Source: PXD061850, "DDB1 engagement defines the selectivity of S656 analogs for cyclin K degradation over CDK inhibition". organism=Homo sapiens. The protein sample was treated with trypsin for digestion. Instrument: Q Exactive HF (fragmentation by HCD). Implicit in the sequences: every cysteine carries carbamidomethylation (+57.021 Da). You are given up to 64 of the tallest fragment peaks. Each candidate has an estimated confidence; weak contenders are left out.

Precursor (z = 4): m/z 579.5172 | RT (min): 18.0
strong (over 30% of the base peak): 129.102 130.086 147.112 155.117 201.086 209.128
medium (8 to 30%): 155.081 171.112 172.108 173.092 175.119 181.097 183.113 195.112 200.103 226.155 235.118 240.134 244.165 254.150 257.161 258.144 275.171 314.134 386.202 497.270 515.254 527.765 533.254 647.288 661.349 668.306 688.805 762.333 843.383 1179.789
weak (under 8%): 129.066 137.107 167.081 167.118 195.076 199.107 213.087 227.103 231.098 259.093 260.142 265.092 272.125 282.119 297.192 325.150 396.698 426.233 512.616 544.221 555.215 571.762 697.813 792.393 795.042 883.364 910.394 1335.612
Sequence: [Delta:H(2)C(2)]-AKAEASSGDHPTDTEMKEEQK
ID confidence: very likely
PTMs: an acetaldehyde adduct on the N-terminus; Mass error: +0.6 ppm; Bond coverage: 13 of 20; Protein: Peptidyl-prolyl cis-trans isomerase FKBP4 (FKBP4, Q02790); Precursor neutral mass: 2314.040 Da
Interpreted peaks:
129.102 y1-H2O
130.086 y1-NH3
147.112 y1
171.112 internal PT-CO
173.092 internal AE-CO
181.097 internal PT-H2O
199.107 internal PT
201.086 internal AE
209.128 b2-NH3
213.087 internal TE-H2O
226.155 b2
231.098 internal TE
235.118 internal HP
240.134 b5-H2O 2+
257.161 y2-H2O
258.144 y2-NH3
259.093 internal EE
260.142 internal MK
272.125 internal AEA
275.171 y2
297.192 b3
314.134 internal PTD
386.202 y3-H2O
396.698 y6 2+
426.233 b4
497.270 b5
533.254 y4
544.221 internal PTDTE
647.288 b13 2+
661.349 y5
668.306 y11 2+
688.805 b14-H2O 2+
697.813 b14 2+
762.333 b15 2+
792.393 y6
843.383 b9
1335.612 y11